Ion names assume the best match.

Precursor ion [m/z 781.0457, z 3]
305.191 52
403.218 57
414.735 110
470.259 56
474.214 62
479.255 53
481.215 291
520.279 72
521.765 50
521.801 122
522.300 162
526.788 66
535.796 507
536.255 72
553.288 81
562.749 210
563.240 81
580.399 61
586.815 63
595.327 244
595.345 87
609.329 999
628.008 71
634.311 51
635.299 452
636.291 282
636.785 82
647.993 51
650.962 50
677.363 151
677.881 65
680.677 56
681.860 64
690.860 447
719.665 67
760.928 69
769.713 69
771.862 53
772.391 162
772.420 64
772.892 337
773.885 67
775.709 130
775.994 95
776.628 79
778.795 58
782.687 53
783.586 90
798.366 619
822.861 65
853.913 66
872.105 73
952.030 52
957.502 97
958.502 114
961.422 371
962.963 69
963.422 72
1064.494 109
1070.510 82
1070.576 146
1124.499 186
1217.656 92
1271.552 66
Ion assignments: 414.735 is b7++ | 479.255 is b8++ | 481.215 is y8++ | 520.279 is y5 | 526.788 is b9-H2O++ | 535.796 is b9++ | 562.749 is y9++ | 609.329 is b10++ | 635.299 is y6 | 636.291 is y10++ | 681.860 is b11-H2O++ | 690.860 is b11++ | 772.391 is b12++ | 798.366 is y7 | 853.913 is b13++ | 957.502 is b8 | 958.502 is b8 isotope | 961.422 is y8 | 1070.576 is b9 | 1124.499 is y9 | 1217.656 is b10 | 1271.552 is y10
Hits:
1. TLNTRIEEIFYYYDTNTGK (90%)
Modifications: none; Elemental formula: C106H157N25O35; Explained intensity: 60%; Backbone bonds with an ion: 8 of 18; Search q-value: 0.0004; Protein: Olfactomedin 4 (OLFM4, F1MVJ8); Protein's organism: Bos taurus; Precursor neutral mass: 2340.115 Da; Residues whose order the peaks leave open: T1-E7, T15-K19

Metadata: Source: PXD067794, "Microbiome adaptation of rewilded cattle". Sample: Bos taurus. The sample: material: feces; setting: rewilded free-ranging herd, forest and coastal foraging; extract: microbial cell protein, in-gel tryptic digest. Digestion was done with trypsin. The instrument was timsTOF Pro.